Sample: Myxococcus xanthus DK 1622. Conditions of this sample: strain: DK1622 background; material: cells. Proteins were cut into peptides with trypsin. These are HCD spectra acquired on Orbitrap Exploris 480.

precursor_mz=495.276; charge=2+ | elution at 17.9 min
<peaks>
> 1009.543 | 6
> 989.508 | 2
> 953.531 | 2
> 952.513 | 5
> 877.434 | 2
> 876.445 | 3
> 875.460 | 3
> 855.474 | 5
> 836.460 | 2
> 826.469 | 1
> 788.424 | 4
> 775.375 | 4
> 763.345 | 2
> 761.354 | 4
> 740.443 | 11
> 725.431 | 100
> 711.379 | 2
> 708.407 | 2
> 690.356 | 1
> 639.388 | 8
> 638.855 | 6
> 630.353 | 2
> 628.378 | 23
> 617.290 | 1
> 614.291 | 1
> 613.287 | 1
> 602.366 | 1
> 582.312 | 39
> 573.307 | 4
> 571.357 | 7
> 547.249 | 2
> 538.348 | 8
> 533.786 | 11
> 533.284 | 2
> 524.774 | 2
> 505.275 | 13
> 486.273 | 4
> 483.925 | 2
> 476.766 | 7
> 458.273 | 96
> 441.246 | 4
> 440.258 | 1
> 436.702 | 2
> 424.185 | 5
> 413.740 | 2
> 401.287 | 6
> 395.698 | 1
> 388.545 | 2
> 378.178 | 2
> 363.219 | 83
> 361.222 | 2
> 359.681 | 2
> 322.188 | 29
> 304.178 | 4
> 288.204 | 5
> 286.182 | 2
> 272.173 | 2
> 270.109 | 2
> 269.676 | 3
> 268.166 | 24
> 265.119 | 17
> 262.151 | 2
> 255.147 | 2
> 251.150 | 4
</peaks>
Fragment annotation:
y2: 262.151
y3: 361.222
y4: 458.273
y5: 571.357
y5^2: 286.182
y6: 628.378
y7: 725.431
y7^2: 363.219
y8^2: 413.740
b2: 265.119
y4-H2O: 440.258
y4-NH3: 441.246
y7-NH3: 708.407
parent-H2O^2: 486.273
PGI internal: 268.166
Peptide candidates:
1. YTPGIPVSR 99%
PTMs: none
Matched intensity: 60%
Protein match: histidine kinase (MXAN_0612, Q1DEP3)
Residues: 110-118
Taxon: Myxococcus xanthus
Observed mass: 988.537 Da
Cleavage: one end was not made by the enzyme
Residues the ladder does not order: S8-R9